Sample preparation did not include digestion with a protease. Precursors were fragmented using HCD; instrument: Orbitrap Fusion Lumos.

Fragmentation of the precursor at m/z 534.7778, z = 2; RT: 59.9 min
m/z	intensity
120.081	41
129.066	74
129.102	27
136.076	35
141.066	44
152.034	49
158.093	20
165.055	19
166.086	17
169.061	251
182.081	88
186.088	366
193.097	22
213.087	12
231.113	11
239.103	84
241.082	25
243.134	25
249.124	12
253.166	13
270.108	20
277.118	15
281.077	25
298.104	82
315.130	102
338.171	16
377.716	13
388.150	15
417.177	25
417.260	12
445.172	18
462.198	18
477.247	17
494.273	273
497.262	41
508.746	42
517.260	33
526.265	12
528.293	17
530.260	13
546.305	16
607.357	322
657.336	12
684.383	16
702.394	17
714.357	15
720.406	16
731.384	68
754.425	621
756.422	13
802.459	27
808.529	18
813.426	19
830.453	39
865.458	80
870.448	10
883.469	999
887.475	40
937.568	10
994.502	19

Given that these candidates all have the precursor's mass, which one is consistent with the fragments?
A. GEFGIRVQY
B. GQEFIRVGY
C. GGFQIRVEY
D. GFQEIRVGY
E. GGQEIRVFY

Answer: B, GQEFIRVGY. Matched b and y ions stand at 2 for A, 14 for B, 2 for C, 9 for D and 2 for E.

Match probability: 99%
Assigned peaks:
120.081 Imm-F
136.076 Imm-Y
158.093 a2
169.061 b2-NH3
182.081 y1
186.088 b2
239.103 y2
249.124 internal-EF-CO
277.118 internal-EF
298.104 b3-NH3
315.130 b3
338.171 y3
377.716 y6++
417.260 internal-FIR
445.172 b4-NH3
462.198 b4
477.247 y4-NH3
494.273 y4
497.262 y8-H2O++
526.265 p-NH3++
546.305 internal-EFIR
607.357 y5
714.357 b6-NH3
731.384 b6
754.425 y6
802.459 a7
813.426 b7-NH3
830.453 b7
865.458 y7-H2O
870.448 b8-NH3
883.469 y7
887.475 b8
994.502 y8-NH3